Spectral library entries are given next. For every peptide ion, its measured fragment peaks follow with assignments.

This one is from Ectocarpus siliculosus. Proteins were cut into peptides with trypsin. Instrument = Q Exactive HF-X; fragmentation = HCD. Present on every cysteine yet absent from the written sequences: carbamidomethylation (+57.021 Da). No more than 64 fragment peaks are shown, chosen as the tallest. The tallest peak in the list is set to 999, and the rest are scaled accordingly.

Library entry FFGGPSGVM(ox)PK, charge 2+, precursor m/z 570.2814
84.081 19 K-NH3 immonium
86.097 97
93.932 12
110.071 13
120.081 999 F immonium
127.087 13 int GP-CO
129.103 51 y1-H2O
130.087 22 y1-NH3
136.076 207
147.113 25 y1
155.082 22 int GP
157.097 16 int GV
165.102 13
175.121 41
177.102 14 int FG-CO
185.092 24 int PS
187.144 21
199.180 13
205.097 29 int FG
215.141 19
215.179 13
221.092 19
226.156 16 y2-H2O
242.114 14 int GPS
244.166 63 y2
262.119 34 int FGG
267.149 650 a2
271.177 17
279.150 13
295.144 128 b2
300.192 17
302.263 15
327.202 35 y3-CH4SO
352.166 45 b3
366.192 71 y7²⁺
391.202 71 y3
394.703 35 y8²⁺
417.187 13
424.220 18
434.218 50
455.227 12
483.292 14 y5-CH4SO
488.218 27 int PSGVM(ox)
490.268 14 y4
501.738 13
502.241 14
520.247 15
538.263 35
547.297 90 y5
574.267 15
602.263 36
634.323 47 y6
648.349 49
667.377 67 y7-CH4SO
724.403 29 y8-CH4SO
731.373 108 y7
749.396 23
781.420 237 y9-CH4SO
788.395 63 y8
845.418 344 y9
863.464 24
913.380 17
928.483 19 y10-CH4SO
992.488 37 y10
Confidence: 0.99

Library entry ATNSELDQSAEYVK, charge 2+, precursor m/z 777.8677
110.072 72
120.081 94
129.102 285 y1-H2O
130.087 203 y1-NH3
132.077 79
136.076 189 Y immonium
145.097 266 a2
147.113 500 y1
155.082 208 b2-H2O
157.097 76
173.092 363 b2
174.087 94 int NS-CO
175.119 123
184.072 121 int NS-H2O
185.092 105
202.082 367 int NS
215.044 120
216.099 160 int TN
217.082 73 int SE
226.082 89
246.181 191 y2
256.129 97
261.102 134
269.124 255 b3-H2O
285.119 80
287.135 143 b3
289.097 138
313.114 150 int NSE-H2O
314.096 83
329.145 83
331.125 218 int NSE
331.236 90
346.174 70 a4
356.156 197 b4-H2O
374.166 152 b4
409.244 338 y3
448.183 167
485.199 249 b5-H2O
486.184 84 b5-NH3
503.211 128 b5
538.287 233 y4
561.270 114
582.277 136
598.285 80 b6-H2O
601.280 148
609.326 201 y5
614.278 319
632.309 70
633.278 252
663.381 100
696.359 418 y6
706.318 97
760.378 84
807.388 190 y7-NH3
824.417 326 y7
939.442 999 y8
1052.525 908 y9
1163.563 158 y10-H2O
1181.570 380 y10
1201.532 94
1265.545 83
1268.606 461 y11
1365.637 74
1382.640 150 y12
Confidence: 0.99